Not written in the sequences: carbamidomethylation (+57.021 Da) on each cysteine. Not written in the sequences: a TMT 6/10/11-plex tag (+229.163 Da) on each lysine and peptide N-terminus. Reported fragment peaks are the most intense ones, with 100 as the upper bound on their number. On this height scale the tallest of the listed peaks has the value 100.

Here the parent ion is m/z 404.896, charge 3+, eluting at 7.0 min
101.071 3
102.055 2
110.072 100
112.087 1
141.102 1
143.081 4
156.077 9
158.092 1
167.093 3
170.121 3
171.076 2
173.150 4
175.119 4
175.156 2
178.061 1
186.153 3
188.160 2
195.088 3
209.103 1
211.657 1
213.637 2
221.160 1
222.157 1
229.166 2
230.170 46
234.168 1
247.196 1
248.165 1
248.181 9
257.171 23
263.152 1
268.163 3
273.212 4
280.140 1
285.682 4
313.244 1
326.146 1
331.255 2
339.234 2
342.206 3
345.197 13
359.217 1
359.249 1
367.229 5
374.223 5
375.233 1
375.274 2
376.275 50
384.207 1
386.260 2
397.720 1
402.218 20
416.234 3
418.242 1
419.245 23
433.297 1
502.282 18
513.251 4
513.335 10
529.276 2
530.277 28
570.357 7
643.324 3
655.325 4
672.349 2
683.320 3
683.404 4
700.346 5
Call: DGQP(ox)GHK (highly likely)
PTMs: oxidation on P4
Matched intensity: 76%
Cleavages seen: 6 of 6
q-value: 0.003
Taxon: Homo sapiens
Stretches of unproven order: none
Interpreted peaks: 101.071 imm(Q), 110.072 imm(H), 143.081 int(P(ox)G-CO), 167.093 int(GH-CO), 171.076 int(P(ox)G), 195.088 int(GH), 230.170 tag ion, 257.171 y(2)++, 285.682 y(3)++, 342.206 y(4)++, 345.197 b(1)+, 359.249 y(1)-NH3+, 374.223 a(2)+, 376.275 y(1)+, 384.207 b(2)-H2O+, 397.720 y(5)-NH3++, 402.218 b(2)+, 502.282 a(3)+, 513.251 b(3)-NH3+, 513.335 y(2)+, 530.277 b(3)+, 570.357 y(3)+, 643.324 b(4)+, 672.349 a(5)+, 683.320 b(5)-NH3+, 683.404 y(4)+, 700.346 b(5)+

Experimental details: The sample was prepared from Homo sapiens. Sample details: run type: fraction series; material: corneal stroma tissue (surgical lenticule); clinical group: myopia; tmt channels: low myopia (3 pools) and high myopia (3 pools); fraction: fraction 5. Cleavage enzyme: trypsin. MS2 spectra: HCD, acquired on Q Exactive.